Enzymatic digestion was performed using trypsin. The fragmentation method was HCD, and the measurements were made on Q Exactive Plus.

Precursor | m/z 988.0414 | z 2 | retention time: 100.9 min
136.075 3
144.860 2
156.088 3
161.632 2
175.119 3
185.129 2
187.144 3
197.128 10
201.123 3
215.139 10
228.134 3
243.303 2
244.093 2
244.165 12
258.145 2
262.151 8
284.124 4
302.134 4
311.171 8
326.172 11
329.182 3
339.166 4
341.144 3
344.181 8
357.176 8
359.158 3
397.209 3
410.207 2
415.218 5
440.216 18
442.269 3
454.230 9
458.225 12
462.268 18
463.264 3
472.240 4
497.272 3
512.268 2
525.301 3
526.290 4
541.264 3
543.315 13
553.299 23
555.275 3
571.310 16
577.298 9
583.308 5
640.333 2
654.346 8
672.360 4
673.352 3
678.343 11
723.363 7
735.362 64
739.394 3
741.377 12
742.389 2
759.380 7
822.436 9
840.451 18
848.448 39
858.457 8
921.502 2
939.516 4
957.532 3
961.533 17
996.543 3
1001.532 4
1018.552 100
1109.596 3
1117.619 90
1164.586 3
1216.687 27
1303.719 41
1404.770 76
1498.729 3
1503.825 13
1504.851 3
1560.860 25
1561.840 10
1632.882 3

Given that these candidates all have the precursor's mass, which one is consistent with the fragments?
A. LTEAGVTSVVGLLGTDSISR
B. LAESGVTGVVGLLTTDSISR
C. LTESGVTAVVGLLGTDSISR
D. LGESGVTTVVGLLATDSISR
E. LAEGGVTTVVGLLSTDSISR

Choice A, LTEAGVTSVVGLLGTDSISR. Compare the matched b and y ions: 24 for A, 7 for B, 16 for C, 5 for D and 6 for E.

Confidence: 99%
Peak assignments: y1 (175.119) | y2 (262.151) | y4 (462.268) | y5 (577.298) | y6 (678.343) | y7 (735.362) | y8 (848.448) | y9 (961.533) | y10 (1018.552) | y11 (1117.619) | y12 (1216.687) | y13 (1303.719) | y14 (1404.770) | y15 (1503.825) | y16 (1560.860) | b2 (215.139) | b3 (344.181) | b4 (415.218) | b5 (472.240) | b6 (571.310) | b7 (672.360) | b8 (759.380) | b9 (858.457) | b10 (957.532) | y10-NH3 (1001.532) | b2-H2O (197.128) | b3-H2O (326.172) | b4-H2O (397.209) | b5-H2O (454.230) | b6-H2O (553.299) | b7-H2O (654.346) | b8-H2O (741.377) | b9-H2O (840.451) | b10-H2O (939.516) | b11-H2O (996.543) | a2 (187.144) | a6 (543.315) | VT internal (201.123) | AGV internal (228.134) | GVT internal (258.145) | TEA-H2O internal (284.124) | TEA internal (302.134) | AGVT internal (329.182) | EAGV internal (357.176) | TEAG internal (359.158)